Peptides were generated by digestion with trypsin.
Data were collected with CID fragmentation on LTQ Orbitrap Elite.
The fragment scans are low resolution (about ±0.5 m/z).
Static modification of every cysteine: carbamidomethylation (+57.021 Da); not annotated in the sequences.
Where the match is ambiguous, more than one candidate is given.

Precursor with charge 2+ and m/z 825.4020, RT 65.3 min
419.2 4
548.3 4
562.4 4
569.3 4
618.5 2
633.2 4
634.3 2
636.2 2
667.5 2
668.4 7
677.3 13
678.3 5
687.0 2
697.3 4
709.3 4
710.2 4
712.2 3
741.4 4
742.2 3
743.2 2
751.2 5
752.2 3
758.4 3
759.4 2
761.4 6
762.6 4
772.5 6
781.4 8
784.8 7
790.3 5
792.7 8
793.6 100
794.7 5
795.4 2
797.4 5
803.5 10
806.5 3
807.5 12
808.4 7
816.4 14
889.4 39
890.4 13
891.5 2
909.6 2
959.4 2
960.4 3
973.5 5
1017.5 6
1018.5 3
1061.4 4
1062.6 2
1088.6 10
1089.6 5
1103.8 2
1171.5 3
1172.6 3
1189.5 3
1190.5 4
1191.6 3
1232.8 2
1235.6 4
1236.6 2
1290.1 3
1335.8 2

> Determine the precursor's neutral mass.
The m/z less the proton mass (1.00728), all multiplied by 2, is 1648.789 Da.

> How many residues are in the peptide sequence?
14 residues.

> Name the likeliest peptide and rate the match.
APFVM[Oxidation]AKPDEEFPR
Certainty: 0.99
Also possible: none

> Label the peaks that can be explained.
y3	419.2
y4	548.3
y5	677.3
y7	889.4
y8	1017.5
y9	1088.6
y10	1235.6
y12++	741.4
b5	562.4
b6	633.2
b7	761.4
b9	973.5
precursor-H2O++	816.4
y5 13C	678.3
y7 13C	890.4
y8 13C	1018.5
y9 13C	1089.6
y10 13C	1236.6

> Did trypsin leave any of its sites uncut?
No missed cleavages.

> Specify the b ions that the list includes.
b5, b6, b7 and b9.

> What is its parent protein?
acetyl-CoA C-acyltransferase (HNR31_001949, A0A7V9Z701), residues 123 to 136.

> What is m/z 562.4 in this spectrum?
m/z 562.4 corresponds to b5, i.e. the first 5 residues (APFVM), charge 1+.